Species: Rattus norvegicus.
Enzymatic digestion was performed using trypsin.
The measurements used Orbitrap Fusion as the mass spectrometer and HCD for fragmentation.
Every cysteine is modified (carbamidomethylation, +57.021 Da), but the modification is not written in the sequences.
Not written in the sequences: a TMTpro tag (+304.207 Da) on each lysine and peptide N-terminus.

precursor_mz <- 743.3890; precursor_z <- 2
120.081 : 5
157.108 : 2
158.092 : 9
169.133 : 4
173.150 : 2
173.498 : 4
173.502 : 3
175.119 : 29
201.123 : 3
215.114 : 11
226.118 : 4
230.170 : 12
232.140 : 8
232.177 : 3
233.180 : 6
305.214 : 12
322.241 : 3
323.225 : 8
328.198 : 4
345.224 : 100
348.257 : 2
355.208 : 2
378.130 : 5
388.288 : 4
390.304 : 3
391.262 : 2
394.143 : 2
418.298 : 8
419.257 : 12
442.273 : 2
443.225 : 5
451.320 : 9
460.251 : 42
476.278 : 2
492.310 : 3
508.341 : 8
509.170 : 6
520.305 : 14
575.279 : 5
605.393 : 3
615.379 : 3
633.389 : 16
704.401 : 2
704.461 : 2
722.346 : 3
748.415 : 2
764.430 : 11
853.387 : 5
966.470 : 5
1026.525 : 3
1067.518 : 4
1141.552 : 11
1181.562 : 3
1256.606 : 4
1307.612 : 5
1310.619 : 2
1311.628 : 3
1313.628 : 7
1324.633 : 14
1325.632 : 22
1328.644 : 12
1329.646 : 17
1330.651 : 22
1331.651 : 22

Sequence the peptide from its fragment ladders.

Charge 2+ and m/z 743.3890 put the neutral mass of the precursor at 1484.763 Da.

Beginning at water plus a proton (19.018), read the y ions from the C-terminus:
y1 175.119: +156.101 = R
y2 232.140: +57.021 = G
y3 345.224: +113.084 = L/I
y4 460.251: +115.027 = D
y5 575.279: +115.028 = D
y6 722.346: +147.067 = F
y7 853.387: +131.041 = M
y8 966.470: +113.083 = L/I
y9 1067.518: +101.048 = T
What is left from the last y ion to MH+: 418.25 = N with the terminal +304.21

The b ions, taken from the N-terminus, build up from a proton (1.007):
b1 419.257: +418.250 = N with the terminal +304.21
b2 520.305: +101.048 = T
b3 633.389: +113.084 = L/I
b4 764.430: +131.041 = M
b6 1026.525: +262.095 = a gap that fits D + F, or M + M (order open)
b7 1141.552: +115.027 = D
From the last b ion to the whole peptide (MH+, less water): 326.21 = a gap of unknown composition

With a calculated mass of 1484.762 Da, NTIMFDDIGR is the matched peptide. Telling L from I takes more than these masses.

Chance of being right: 99%
Fragment matches: 120.08 (immonium F); 157.11 (y1-H2O); 158.09 (y1-NH3); 175.12 (y1); 215.11 (y2-NH3); 232.14 (y2); 305.21 (cleaved tag); 328.20 (y3-NH3); 345.22 (y3); 378.13 (int. FDD); 391.26 (a1); 394.14 (int. MFD); 419.26 (b1); 443.23 (y4-NH3); 460.25 (y4); 492.31 (a2); 509.17 (int. MFDD); 520.31 (b2); 575.28 (y5); 605.39 (a3); 615.38 (b3-H2O); 633.39 (b3); 722.35 (y6); 764.43 (b4); 853.39 (y7); 966.47 (y8); 1026.53 (b6); 1067.52 (y9); 1141.55 (b7)